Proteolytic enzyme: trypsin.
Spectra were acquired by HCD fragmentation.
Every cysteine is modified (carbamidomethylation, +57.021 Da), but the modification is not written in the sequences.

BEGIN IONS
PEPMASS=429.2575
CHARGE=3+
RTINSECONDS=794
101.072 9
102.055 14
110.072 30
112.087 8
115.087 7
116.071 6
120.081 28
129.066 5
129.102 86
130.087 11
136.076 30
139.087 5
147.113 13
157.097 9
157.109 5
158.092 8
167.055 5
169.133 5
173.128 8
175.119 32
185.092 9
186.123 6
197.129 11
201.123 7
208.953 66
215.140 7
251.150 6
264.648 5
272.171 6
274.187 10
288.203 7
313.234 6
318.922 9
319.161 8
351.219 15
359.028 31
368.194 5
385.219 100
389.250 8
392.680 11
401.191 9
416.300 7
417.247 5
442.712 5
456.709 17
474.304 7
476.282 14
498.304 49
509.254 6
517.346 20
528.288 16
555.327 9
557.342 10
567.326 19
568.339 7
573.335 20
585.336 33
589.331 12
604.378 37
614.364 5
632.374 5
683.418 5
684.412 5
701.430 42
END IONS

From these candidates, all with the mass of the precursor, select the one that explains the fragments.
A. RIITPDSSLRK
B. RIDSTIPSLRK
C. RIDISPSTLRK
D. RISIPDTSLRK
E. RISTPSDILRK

C, which is RIDISPSTLRK. Compare the matched b and y ions: 2 for A, 3 for B, 9 for C, 3 for D and 3 for E.

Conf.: secure, 99%
Assignments: 112.087 [immonium R-NH3]; 129.102 [y1-H2O]; 130.087 [y1-NH3]; 147.113 [y1]; 351.219 [y6^2+]; 368.194 [b3-NH3]; 385.219 [b3]; 416.300 [y3]; 498.304 [b4]; 517.346 [y4]; 555.327 [int(PSTLR)]; 557.342 [a5]; 567.326 [b5-H2O]; 585.336 [b5]; 604.378 [y5]; 683.418 [y6-H2O]; 701.430 [y6]